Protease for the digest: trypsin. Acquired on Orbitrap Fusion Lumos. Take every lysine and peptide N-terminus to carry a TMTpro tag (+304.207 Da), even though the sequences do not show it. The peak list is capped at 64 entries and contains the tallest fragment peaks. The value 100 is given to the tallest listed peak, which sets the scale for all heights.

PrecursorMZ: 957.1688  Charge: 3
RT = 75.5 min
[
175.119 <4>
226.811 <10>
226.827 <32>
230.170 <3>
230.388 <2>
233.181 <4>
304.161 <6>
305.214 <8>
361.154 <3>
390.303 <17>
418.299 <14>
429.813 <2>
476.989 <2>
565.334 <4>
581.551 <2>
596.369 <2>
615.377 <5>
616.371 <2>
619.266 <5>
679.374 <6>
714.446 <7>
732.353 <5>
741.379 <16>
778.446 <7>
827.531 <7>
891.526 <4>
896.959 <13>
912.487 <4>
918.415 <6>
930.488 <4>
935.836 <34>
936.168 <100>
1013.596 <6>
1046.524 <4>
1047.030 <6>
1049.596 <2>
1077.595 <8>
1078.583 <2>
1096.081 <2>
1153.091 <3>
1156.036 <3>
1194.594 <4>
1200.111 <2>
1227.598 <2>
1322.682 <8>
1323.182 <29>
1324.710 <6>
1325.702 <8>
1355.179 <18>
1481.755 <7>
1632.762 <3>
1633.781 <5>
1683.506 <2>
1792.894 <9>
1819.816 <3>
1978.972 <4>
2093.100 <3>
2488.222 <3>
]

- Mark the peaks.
  175.119 [y1 +R], 304.161 [y2 +E], 619.266 [y5 +GEE], 732.353 [y6 +I], 918.415 [y8 +GE], 1481.755 [y10 +MK], 741.379 [y10++], 1792.894 [y13 +PVD], 896.959 [y13++], 1978.972 [y15 +GE], 1046.524 [y16++ +L], 1153.091 [y18++ +NV], 418.299 [b1 +I], 565.334 [b2 +M[Oxidation]], 679.374 [b3 +N], 778.446 [b4 +V], 891.526 [b5 +L], 1077.595 [b7 +GE], 615.377 [b3-CH4SO], 714.446 [b4-CH4SO], 827.531 [b5-CH4SO], 1013.596 [b7-CH4SO], 390.303 [a1], 1049.596 [a7], 935.836 [prec-CH4SO+++], 361.154 [internal-M[Oxidation]NV], 305.214 [intact tag], 936.168 [prec-CH4SO+++ iso1], 1047.030 [y16++ iso1]

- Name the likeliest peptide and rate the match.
  IM[Oxidation]NVLGEPVDMKGEIGEEER, near certain, 99%

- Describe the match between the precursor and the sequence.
  The theoretical m/z is 957.1692, which gives an error of -0.4 ppm.

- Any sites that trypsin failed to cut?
  The number of missed sites is 1: after K12.